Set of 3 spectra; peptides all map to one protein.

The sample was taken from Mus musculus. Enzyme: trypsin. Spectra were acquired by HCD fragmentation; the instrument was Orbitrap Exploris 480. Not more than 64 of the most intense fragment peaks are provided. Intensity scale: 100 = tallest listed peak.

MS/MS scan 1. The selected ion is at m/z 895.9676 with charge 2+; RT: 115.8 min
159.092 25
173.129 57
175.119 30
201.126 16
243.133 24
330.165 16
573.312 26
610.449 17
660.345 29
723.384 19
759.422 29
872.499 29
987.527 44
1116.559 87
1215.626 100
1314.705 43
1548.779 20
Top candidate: IESFVVEDIVSGVQNR
Chance of being right: 0.99
Peak annotations: 1215.626 y11; 1116.559 y10; 987.527 y9; 1314.705 y12; 175.119 y1; 872.499 y8; 759.422 y7; 660.345 y6; 573.312 y5; 243.133 b2; 1548.779 y14; 330.165 b3

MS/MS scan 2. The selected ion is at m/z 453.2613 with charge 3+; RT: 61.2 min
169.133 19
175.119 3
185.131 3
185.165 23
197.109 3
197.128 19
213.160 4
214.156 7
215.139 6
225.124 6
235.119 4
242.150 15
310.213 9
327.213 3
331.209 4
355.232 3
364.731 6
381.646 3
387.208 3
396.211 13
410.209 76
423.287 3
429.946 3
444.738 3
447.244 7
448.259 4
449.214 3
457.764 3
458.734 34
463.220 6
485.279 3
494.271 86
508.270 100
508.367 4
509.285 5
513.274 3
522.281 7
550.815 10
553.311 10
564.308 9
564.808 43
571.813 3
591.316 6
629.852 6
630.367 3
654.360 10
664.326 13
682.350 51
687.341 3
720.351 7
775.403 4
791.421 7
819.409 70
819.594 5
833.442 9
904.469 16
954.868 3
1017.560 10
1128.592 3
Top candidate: VLQLALEKDNSK
Chance of being right: 0.99
Peak annotations: 564.808 y10-NH3 2+; 185.165 a2; 904.469 y8; 1017.560 y9; 564.308 y10-H2O 2+; 833.442 y7; 720.351 y6; 629.852 y11 2+; 591.316 y5; 463.220 y4; 509.285 y9 2+; 213.160 b2; 1128.592 y10-NH3

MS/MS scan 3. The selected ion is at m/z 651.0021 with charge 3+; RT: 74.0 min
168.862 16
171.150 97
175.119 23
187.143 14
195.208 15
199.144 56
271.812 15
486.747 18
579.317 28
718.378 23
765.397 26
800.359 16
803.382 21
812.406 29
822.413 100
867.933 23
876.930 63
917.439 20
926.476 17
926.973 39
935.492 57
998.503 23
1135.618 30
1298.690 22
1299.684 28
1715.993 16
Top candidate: VVETSHYTVLGDAFKER
Chance of being right: 0.99
Peak annotations: 822.413 y7; 171.150 a2; 876.930 y15 2+; 935.492 y8; 199.144 b2; 1135.618 y10; 812.406 y14 2+; 579.317 y4; 1299.684 y11 isotope; 765.397 y6; 718.378 y12 2+; 998.503 b9-H2O; 175.119 y1; 867.933 y15-H2O 2+; 1298.690 y11; 917.439 b8; 926.476 y16 2+

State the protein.
Antiviral innate immune response receptor RIG-I (Rigi, Q6Q899).

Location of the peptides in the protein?
VLQLALEKDNSK (170-181), VVETSHYTVLGDAFKER (826-842), IESFVVEDIVSGVQNR (890-905).

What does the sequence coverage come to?
The peptides include 45 of the 926 residues of the protein (5%).